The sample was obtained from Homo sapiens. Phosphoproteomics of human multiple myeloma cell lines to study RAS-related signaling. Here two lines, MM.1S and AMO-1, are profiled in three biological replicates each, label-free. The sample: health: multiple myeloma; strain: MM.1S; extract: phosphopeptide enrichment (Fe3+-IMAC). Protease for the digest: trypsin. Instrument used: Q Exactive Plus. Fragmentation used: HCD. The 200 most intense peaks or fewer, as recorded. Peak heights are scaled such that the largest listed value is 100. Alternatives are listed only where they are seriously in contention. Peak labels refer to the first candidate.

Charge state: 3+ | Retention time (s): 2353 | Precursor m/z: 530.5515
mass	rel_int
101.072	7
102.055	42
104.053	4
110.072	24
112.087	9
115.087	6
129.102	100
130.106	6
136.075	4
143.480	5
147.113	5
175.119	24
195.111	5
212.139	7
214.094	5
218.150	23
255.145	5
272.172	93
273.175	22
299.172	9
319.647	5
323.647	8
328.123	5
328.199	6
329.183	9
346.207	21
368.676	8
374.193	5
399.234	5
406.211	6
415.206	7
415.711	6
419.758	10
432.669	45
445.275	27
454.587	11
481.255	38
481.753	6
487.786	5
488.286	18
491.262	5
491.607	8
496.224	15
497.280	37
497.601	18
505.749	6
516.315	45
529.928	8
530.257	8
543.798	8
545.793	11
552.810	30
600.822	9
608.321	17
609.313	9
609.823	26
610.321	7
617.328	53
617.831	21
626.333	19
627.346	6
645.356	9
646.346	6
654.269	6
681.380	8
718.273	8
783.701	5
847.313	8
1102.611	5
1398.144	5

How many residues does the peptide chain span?
13 residues.

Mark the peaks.
147.113 is y1 +K, 218.150 is y2 +A, 346.207 is y3 +Q, 445.275 is y4 +V, 516.315 is y5 +A, 645.356 is y6 +E, 129.102 is y1-H2O, 328.199 is y3-H2O, 329.183 is y3-NH3, 627.346 is y6-H2O, 212.139 is b2-CH4SO, 718.273 is b6-H3PO4, 847.313 is b7-H3PO4, 101.072 is imm Q, 102.055 is imm E, 104.053 is imm M, 130.106 is y1-H2O 13C

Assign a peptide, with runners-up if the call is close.
* KM[Oxidation]EES[Phospho]DEEAVQAK (secure, 99%)

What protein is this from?
Lysine-specific demethylase 2A (KDM2A, Q9Y2K7), residues 688 to 700.

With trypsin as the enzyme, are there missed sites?
The peptide has 1, after K1.

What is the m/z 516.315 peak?
The peak at m/z 516.315 is assigned to y5, which represents the last 5 residues (AVQAK), charge 1+.

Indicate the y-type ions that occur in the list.
y1, y2, y3, y4, y5 and y6.